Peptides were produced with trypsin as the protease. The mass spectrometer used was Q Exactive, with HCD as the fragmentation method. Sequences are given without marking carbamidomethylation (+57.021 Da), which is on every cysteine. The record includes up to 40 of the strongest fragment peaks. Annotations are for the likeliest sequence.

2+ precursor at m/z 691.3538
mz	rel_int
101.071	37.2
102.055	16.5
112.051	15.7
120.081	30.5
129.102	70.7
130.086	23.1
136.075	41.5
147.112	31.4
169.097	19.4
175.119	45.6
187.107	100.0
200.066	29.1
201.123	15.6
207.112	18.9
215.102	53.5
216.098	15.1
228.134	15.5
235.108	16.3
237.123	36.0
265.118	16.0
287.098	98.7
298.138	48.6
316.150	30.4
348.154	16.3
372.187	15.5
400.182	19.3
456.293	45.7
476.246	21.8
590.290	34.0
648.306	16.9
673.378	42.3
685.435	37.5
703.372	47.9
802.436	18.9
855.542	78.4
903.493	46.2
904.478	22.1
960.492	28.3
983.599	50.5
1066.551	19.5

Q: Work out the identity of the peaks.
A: 147.112 y1 +K, 476.246 y4 +SQN, 590.290 y5 +N, 703.372 y6 +I, 802.436 y7 +V, 903.493 y8 +T, 1066.551 y9 +Y, 215.102 b2 +DV, 316.150 b3 +T, 129.102 y1-18, 130.086 y1-17, 372.187 y3-17, 298.138 b3-18, 187.107 a2, 101.071 imm Q, 136.075 imm Y

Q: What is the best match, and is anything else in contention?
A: {"DVTYTVINSQNK": "99%"}

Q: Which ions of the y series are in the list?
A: y1, y4, y5, y6, y7, y8 and y9.

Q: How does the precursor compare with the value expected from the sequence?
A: By calculation the m/z is 691.3515, which means an error of +3.3 ppm.